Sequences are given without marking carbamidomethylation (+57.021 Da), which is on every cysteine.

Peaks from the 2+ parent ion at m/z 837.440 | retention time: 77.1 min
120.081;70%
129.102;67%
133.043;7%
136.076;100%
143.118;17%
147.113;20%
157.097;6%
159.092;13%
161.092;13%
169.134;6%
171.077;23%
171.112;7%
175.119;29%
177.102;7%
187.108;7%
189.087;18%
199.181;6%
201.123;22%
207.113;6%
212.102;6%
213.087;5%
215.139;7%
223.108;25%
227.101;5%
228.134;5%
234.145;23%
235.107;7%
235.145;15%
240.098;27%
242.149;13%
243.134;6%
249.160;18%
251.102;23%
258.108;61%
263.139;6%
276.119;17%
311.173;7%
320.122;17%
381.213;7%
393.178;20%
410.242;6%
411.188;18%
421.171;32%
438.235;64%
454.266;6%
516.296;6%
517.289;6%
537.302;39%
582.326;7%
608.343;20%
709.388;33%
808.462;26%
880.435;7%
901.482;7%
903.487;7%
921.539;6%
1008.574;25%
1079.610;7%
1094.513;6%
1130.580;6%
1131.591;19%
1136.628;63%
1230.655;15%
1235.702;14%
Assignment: TSSYVGASIVTAVGFSK (confidence 0.99)
Elemental formula: C75H120N18O25
Calculated monoisotopic mass: 1672.8672 Da
Share of listed intensity explained: 73%
Protein: Claudin-2 (CLDN2, P57739)
Taxon: Homo sapiens
Neutral mass: 1672.865 Da
Residues the ladder does not order: T1-S2
What each peak is:
| m/z | ion |
|---|---|
| 120.081 | imm. F |
| 129.102 | y1-H2O |
| 136.076 | imm. Y |
| 143.118 | int(AV-CO) |
| 147.113 | y1 |
| 157.097 | int(VG) |
| 161.092 | a2 |
| 171.077 | b2-H2O |
| 171.112 | int(AV) |
| 189.087 | b2 |
| 201.123 | int(SI) |
| 207.113 | int(FS-CO) |
| 223.108 | int(SY-CO) |
| 228.134 | int(VGA) |
| 234.145 | y2 |
| 235.107 | int(FS) |
| 235.145 | int(YV-CO) |
| 251.102 | int(SY) |
| 258.108 | b3-H2O |
| 263.139 | int(YV) |
| 276.119 | b3 |
| 381.213 | y3 |
| 421.171 | b4-H2O |
| 438.235 | y4 |
| 537.302 | y5 |
| 608.343 | y6 |
| 709.388 | y7 |
| 808.462 | y8 |
| 921.539 | y9 |
| 1008.574 | y10 |
| 1079.610 | y11 |
| 1136.628 | y12 |
| 1235.702 | y13 |

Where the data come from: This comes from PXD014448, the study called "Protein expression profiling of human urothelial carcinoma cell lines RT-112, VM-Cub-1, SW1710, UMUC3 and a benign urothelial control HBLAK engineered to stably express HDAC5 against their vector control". This one is from Homo sapiens. Conditions of this sample: strain: SW1710; material: cultured cells; genotype: empty vector control; health: urothelial carcinoma; medium: DMEM GlutaMAX with 10% fetal calf serum. Protease for the digest: trypsin. Run on Q Exactive, fragmented with HCD.